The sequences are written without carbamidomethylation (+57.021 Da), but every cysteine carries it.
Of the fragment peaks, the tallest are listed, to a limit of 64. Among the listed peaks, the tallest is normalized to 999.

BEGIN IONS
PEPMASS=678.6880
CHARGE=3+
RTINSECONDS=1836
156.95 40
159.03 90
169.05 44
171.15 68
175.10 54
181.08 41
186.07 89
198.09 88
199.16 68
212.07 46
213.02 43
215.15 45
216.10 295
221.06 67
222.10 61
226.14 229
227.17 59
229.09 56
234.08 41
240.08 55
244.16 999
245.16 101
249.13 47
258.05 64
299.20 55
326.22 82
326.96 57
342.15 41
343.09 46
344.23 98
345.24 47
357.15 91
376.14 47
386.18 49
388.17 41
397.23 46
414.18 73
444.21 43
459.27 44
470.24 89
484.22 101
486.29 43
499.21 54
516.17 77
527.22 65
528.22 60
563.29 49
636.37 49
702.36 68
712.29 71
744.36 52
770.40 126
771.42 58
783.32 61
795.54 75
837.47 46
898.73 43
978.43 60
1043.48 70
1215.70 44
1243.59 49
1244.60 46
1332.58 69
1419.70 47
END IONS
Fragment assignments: 244.16 = y2 +PK, 357.15 = y3 +L, 470.24 = y4 +L, 770.40 = y8, 216.10 = b2 +SK, 344.23 = b3 +Q, 978.43 = b9, 484.22 = b15+++, 226.14 = y2-H2O, 198.09 = b2-H2O, 326.22 = b3-H2O, 486.29 = a5, 771.42 = y8 isotope
Top candidate: SKQGLDSFDTGKGAGDLLPK
How sure: probable
Competing matches: n/a
Modifications: none; Error: -0.4 ppm; Intensity explained: 45%; Backbone bonds with an ion: 8 of 19; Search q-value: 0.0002; Protein: Elongin-A (ELOA, Q14241); Precursor neutral mass: 2033.042 Da; Order not fixed by the main ion series: S1-K2, G4-D9, T10-K12, G13-G15, P19-K20

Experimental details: The sample was sourced from Homo sapiens. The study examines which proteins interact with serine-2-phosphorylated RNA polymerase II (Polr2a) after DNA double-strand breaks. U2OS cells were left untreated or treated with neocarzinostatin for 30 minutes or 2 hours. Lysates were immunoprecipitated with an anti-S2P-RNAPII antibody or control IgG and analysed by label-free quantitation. Sample conditions: strain: U2OS; material: cell lysate immunoprecipitate; treatment: neocarzinostatin; time: 2 h; antibody: S2P-RNAPII; extract: immunoprecipitation, on-bead digestion. enzyme=trypsin. For these measurements the instrument was Orbitrap Fusion Lumos and fragmentation was done by HCD. Fragments were measured at unit resolution, so match them within 0.5 m/z.